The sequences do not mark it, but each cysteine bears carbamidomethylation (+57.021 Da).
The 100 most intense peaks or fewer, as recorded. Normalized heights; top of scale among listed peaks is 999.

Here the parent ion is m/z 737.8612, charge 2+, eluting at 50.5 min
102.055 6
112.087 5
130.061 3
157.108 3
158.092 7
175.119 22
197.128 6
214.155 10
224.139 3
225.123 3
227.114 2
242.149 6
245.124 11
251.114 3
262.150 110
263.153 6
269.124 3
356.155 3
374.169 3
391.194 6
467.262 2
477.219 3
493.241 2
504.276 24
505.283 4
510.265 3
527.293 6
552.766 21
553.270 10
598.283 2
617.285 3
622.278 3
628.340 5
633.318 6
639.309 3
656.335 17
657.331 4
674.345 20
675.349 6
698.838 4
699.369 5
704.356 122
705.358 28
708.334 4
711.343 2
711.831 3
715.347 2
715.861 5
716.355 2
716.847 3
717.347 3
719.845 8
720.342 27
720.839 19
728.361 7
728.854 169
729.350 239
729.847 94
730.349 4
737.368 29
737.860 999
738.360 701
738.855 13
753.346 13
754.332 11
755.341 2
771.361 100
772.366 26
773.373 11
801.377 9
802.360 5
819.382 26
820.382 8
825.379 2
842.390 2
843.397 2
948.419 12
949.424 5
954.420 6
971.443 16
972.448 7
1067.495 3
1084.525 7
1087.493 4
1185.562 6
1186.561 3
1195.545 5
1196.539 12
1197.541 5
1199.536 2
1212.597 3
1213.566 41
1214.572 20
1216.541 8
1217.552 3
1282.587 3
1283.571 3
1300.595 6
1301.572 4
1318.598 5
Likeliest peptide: QLEREN(deam)AELESR
Est. probability: 0.99
Backbone bonds with an ion: 10 of 11
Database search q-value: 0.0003
Protein match: Keratin, type I cuticular Ha6 (KRT36, O76013)
Location: 113-124
Species: Homo sapiens
Neutral mass: 1473.708 Da
Annotated peaks:
102.06,immonium E
112.09,immonium R-NH3
157.11,y1-H2O
158.09,y1-NH3
175.12,y1
214.16,a2
224.14,b2-H2O
225.12,b2-NH3
242.15,b2
245.12,y2-NH3
262.15,y2
263.15,y2+i
374.17,y3-NH3
391.19,y3
477.22,b8-H2O^2
504.28,y4
505.28,y4+i
510.27,b4-NH3
527.29,b4
552.77,y9^2
553.27,y9^2+i
598.28,b10-H2O^2
617.29,y10^2
628.34,a5
633.32,y5
639.31,b5-NH3
656.34,b5
704.36,y6
705.36,y6+i
728.85,parent-H2O^2
729.35,parent-NH3^2
729.85,parent-NH3^2+i
730.35,parent-NH3^2+2i
737.86,parent^2
738.36,parent^2+i
753.35,b6-H2O
754.33,b6-NH3
755.34,b6-NH3+i
771.36,b6
772.37,b6+i
773.37,b6+2i
801.38,y7-H2O
802.36,y7-NH3
819.38,y7
820.38,y7+i
825.38,b7-NH3
948.42,y8
949.42,y8+i
954.42,b8-NH3
971.44,b8
972.45,b8+i
1067.50,b9-NH3
1084.53,b9
1087.49,y9-NH3
1196.54,b10-NH3
1197.54,b10-NH3+i
1213.57,b10
1214.57,b10+i
1216.54,y10-NH3
1217.55,y10-NH3+i
1282.59,b11-H2O
1283.57,b11-NH3
1300.60,b11

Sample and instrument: Species listed for the study: Homo sapiens and Mus musculus. Digestion protease: trypsin. The mass spectrometer was Q Exactive.